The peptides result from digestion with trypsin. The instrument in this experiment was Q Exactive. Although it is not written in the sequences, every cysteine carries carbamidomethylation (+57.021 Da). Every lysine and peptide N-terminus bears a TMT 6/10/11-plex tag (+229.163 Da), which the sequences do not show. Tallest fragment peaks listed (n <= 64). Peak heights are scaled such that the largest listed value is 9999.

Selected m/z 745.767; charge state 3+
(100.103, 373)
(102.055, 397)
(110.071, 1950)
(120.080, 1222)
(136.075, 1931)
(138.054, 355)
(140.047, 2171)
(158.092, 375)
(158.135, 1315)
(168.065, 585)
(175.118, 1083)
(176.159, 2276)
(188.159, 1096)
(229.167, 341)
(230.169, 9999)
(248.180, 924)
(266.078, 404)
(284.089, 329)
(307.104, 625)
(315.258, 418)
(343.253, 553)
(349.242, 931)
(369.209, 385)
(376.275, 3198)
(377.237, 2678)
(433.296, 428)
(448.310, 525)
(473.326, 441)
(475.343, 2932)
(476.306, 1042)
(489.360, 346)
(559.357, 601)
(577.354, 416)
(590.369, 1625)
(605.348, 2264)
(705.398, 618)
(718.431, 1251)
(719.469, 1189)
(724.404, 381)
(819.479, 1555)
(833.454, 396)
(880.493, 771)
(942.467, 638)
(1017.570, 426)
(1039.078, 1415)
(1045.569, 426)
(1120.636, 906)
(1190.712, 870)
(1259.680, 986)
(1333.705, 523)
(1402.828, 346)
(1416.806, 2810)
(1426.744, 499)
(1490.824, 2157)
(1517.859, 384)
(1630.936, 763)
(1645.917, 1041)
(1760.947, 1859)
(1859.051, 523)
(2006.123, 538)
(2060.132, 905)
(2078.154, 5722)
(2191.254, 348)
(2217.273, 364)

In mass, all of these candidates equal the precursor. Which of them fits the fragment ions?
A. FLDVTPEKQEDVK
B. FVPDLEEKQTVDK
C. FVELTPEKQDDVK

C fits best.

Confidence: confident, 99%
Labelled peaks: 102.06 (imm. E), 120.08 (imm. F), 230.17 (cleaved tag), 349.24 (a1), 376.28 (y1), 377.24 (b1), 448.31 (a2), 475.34 (y2), 476.31 (b2), 577.35 (a3), 590.37 (y3), 605.35 (b3), 705.40 (y4), 718.43 (b4), 819.48 (b5), 833.45 (y5), 880.49 (y11(2+)), 942.47 (int PEKQDD), 1045.57 (b7), 1190.71 (y6), 1402.83 (b8), 1416.81 (y8), 1517.86 (y9), 1630.94 (y10), 1645.92 (b10), 1760.95 (b11), 1859.05 (y12)